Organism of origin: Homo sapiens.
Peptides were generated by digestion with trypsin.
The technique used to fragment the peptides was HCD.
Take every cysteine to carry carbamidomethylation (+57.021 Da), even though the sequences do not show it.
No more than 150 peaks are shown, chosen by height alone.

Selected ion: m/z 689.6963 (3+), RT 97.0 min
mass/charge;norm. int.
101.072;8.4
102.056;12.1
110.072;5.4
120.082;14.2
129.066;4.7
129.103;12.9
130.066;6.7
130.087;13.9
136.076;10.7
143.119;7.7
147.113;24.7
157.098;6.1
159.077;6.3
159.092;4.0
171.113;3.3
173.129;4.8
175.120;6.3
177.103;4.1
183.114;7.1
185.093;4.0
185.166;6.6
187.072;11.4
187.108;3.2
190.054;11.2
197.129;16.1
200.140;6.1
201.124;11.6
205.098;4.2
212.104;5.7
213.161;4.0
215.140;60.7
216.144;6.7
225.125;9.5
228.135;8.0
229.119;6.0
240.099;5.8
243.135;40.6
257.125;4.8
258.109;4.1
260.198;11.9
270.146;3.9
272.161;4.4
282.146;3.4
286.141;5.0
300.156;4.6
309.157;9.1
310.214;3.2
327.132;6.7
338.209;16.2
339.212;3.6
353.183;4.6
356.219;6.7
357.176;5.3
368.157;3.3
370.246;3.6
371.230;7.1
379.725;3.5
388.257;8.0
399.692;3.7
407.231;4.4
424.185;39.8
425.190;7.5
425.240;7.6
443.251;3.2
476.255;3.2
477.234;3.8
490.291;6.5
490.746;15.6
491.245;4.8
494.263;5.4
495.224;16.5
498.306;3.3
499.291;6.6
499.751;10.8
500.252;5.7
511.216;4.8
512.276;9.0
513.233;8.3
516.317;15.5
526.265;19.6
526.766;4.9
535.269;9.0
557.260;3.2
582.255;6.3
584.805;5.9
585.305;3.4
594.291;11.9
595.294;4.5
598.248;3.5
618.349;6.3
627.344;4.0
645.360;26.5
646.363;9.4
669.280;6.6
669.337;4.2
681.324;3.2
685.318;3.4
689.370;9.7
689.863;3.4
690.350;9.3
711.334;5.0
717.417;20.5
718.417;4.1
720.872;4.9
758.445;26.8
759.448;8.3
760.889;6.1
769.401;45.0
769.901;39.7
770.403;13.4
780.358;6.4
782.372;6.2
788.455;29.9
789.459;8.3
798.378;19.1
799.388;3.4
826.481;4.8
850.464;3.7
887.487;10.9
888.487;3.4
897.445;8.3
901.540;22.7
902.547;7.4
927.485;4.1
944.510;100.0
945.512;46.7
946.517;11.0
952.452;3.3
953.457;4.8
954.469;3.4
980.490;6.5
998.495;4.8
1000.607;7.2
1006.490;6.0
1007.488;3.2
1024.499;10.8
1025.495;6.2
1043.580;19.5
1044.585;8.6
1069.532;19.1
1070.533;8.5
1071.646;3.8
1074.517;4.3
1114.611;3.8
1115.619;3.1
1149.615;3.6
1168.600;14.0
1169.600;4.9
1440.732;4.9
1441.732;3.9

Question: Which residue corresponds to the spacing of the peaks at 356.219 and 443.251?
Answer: The distance between the peaks is 87.032, which fits the residue mass of serine (S), 87.032.

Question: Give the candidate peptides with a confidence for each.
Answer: {"EILSSPPNDAVGELEQQLK": 0.99}

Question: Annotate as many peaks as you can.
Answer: 101.072 (imm. Q), 102.056 (a1), 129.103 (y1-H2O), 130.087 (y1-NH3), 143.119 (internal AV-CO), 147.113 (y1), 157.098 (internal VG), 159.077 (internal DA-CO), 171.113 (internal AV), 173.129 (internal LS-CO), 183.114 (internal LS-H2O), 185.093 (internal SP), 187.072 (internal DA), 201.124 (internal LS), 212.104 (internal PN), 215.140 (a2), 216.144 (a2 13C), 225.125 (b2-H2O), 228.135 (internal AVG), 240.099 (internal EQ-H2O), 243.135 (b2), 257.125 (internal QQ), 258.109 (internal EQ), 260.198 (y2), 282.146 (internal SPP), 286.141 (internal DAV), 300.156 (internal GEL), 309.157 (internal PPN), 327.132 (internal PND), 338.209 (b3-H2O), 339.212 (b3-H2O 13C), 356.219 (b3), 357.176 (internal AVGE), 370.246 (y3-H2O), 371.230 (y3-NH3), 379.725 (y6++), 388.257 (y3), 424.185 (internal PPND), 425.190 (internal PPND 13C), 425.240 (b4-H2O), 443.251 (b4), 495.224 (internal PPNDA), 498.306 (y4-H2O), 499.291 (y4-NH3), 512.276 (b5-H2O), 516.317 (y4), 594.291 (internal PPNDAV), 595.294 (internal PPNDAV 13C), 627.344 (b6), 645.360 (y5), 646.363 (y5 13C), 720.872 (y13++), 758.445 (y6), 759.448 (y6 13C), 760.889 (y14-NH3++), 769.401 (y14++), 769.901 (y14++ 13C), 770.403 (y14++ 13C2), 887.487 (y7), 888.487 (y7 13C), 927.485 (y8-NH3), 944.510 (y8), 945.512 (y8 13C), 946.517 (y8 13C2), 953.457 (b9), 1006.490 (b10-H2O), 1007.488 (b10-H2O 13C), 1024.499 (b10), 1025.495 (b10 13C), 1043.580 (y9), 1044.585 (y9 13C), 1114.611 (y10), 1115.619 (y10 13C), 1440.732 (y13), 1441.732 (y13 13C)

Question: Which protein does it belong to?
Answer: Protein Hook homolog 1 (HOOK1, Q9UJC3), residues 163 to 181.